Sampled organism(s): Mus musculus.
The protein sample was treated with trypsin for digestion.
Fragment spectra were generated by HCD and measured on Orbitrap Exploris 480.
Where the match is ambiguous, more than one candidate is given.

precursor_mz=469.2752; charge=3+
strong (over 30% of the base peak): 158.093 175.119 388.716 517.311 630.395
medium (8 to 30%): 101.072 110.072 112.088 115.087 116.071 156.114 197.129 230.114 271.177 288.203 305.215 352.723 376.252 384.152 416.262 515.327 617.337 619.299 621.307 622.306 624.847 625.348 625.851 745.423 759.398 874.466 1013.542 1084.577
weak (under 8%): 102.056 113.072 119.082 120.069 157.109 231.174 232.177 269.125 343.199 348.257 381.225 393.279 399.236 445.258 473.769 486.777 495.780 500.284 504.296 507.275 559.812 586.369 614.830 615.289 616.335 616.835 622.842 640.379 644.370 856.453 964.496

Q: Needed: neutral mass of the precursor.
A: 1404.804 Da; that is (m/z − 1.00728) times 3.

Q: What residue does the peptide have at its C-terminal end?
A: It is arginine (R).

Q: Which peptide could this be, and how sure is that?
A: [TMTpro]-AREDITQLR
Confidence: confident

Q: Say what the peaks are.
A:
m/z 101.072: imm Q
m/z 102.056: imm E
m/z 112.088: imm R-NH3
m/z 157.109: y(1)-H2O
m/z 158.093: y(1)-NH3
m/z 175.119: y(1)
m/z 230.114: internal-TQ
m/z 271.177: y(2)-NH3
m/z 288.203: y(2)
m/z 305.215: intact tag
m/z 343.199: internal-ITQ
m/z 348.257: a(1)
m/z 376.252: b(1)
m/z 388.716: b(4)++
m/z 399.236: y(3)-NH3
m/z 416.262: y(3)
m/z 445.258: b(5)++
m/z 486.777: b(6)-H2O++
m/z 495.780: b(6)++
m/z 500.284: y(4)-NH3
m/z 507.275: y(8)-NH3++
m/z 515.327: b(2)-NH3
m/z 517.311: y(4)
m/z 559.812: b(7)++
m/z 630.395: y(5)
m/z 644.370: b(3)-NH3
m/z 745.423: y(6)
m/z 759.398: b(4)-NH3
m/z 856.453: y(7)-H2O
m/z 874.466: y(7)
m/z 1013.542: y(8)-NH3

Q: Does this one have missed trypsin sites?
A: Yes; the enzyme missed 1, after R2.

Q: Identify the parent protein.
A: Caspase-8 (Casp8, O89110), residues 249 to 257.